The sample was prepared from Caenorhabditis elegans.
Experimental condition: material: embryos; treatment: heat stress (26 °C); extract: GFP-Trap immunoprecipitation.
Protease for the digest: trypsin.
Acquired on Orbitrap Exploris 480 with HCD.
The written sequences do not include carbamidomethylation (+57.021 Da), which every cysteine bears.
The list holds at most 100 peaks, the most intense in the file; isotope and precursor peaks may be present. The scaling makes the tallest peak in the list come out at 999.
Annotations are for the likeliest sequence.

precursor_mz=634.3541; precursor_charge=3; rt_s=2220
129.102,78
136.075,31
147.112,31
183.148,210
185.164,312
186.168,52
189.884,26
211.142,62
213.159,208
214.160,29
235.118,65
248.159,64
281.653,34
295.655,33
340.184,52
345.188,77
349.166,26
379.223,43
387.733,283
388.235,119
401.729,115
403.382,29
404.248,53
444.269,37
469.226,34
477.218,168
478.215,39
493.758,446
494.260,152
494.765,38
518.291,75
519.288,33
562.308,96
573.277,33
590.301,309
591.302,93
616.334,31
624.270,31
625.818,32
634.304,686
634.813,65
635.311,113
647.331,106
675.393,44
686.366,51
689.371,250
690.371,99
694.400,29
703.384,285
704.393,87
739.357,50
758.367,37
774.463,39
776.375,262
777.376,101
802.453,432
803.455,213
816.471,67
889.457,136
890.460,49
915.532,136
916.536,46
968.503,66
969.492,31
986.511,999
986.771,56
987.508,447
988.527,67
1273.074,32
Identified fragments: [(129.102, "y1-H2O"), (147.112, "y1"), (183.148, "int IP-CO"), (185.164, "a2"), (186.168, "a2 iso1"), (211.142, "int IP"), (213.159, "b2"), (214.160, "b2 iso1"), (235.118, "int PH"), (248.159, "y2"), (340.184, "int PIE"), (345.188, "b6^2+"), (401.729, "b7^2+"), (404.248, "y4"), (469.226, "int PIEE"), (477.218, "int PHNQ"), (493.758, "y9^2+"), (494.260, "y9^2+ iso1"), (494.765, "y9^2+ iso2"), (518.291, "y5"), (590.301, "int PHNQI"), (591.302, "int PHNQI iso1"), (647.331, "y6"), (689.371, "b6"), (690.371, "b6 iso1"), (703.384, "int PHNQII"), (704.393, "int PHNQII iso1"), (758.367, "y7-H2O"), (774.463, "a7"), (776.375, "y7"), (777.376, "y7 iso1"), (802.453, "b7"), (803.455, "b7 iso1"), (889.457, "y8"), (890.460, "y8 iso1"), (915.532, "b8"), (916.536, "b8 iso1"), (968.503, "y9-H2O"), (969.492, "y9-NH3"), (986.511, "y9"), (987.508, "y9 iso1")]
Suggested sequence: LVPHNQIIPIEENGVTK
Estimated probability: 99%
Molecular formula: C85H141N23O26
Calculated monoisotopic mass: 1900.0418 Da
Matched intensity: 75%
Backbone bonds with an ion: 11 of 16
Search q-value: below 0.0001
Protein match: Endoribonuclease dcr-1 (dcr-1, P34529)
Location: 590-606
Species: Caenorhabditis elegans
Stretches of unproven order: L1-V2, P3-Q6, G14-V15